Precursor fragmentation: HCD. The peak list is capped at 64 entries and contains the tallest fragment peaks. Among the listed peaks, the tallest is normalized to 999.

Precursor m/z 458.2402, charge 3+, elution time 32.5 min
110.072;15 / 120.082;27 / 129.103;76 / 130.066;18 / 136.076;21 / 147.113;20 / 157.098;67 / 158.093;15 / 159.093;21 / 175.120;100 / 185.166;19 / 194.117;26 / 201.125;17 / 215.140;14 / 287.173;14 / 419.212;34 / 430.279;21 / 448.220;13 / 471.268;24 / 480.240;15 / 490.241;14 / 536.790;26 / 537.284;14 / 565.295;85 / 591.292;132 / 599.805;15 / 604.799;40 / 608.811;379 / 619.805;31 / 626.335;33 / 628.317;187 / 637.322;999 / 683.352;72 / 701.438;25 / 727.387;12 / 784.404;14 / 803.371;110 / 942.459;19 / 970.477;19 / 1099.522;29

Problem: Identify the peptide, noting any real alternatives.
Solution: VGSGLRPDTWER
ID confidence: very high
Lower-ranked matches: none in contention

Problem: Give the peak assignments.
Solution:
129.10: a2+
157.10: b2+
158.09: y1-NH3+
159.09: imm W
175.12: y1+
480.24: y7++
490.24: y3+
565.30: y9++
591.29: y4+
599.81: b11++
608.81: y10++
628.32: y11-H2O++
637.32: y11++
803.37: y6+

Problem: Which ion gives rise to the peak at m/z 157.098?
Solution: You are looking at b2+ at m/z 157.098, which corresponds to the first 2 residues (VG), charge 1+.

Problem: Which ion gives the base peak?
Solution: The peak at m/z 637.322 is the ion y11++, which here means the last 11 residues (GSGLRPDTWER), charge 2+.

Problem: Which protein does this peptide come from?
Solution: Long-chain fatty acid transport protein 3 (SLC27A3, Q5K4L6), residues 400 to 411.

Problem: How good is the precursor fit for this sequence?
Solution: By calculation the m/z is 458.2371, which means an error of +6.7 ppm.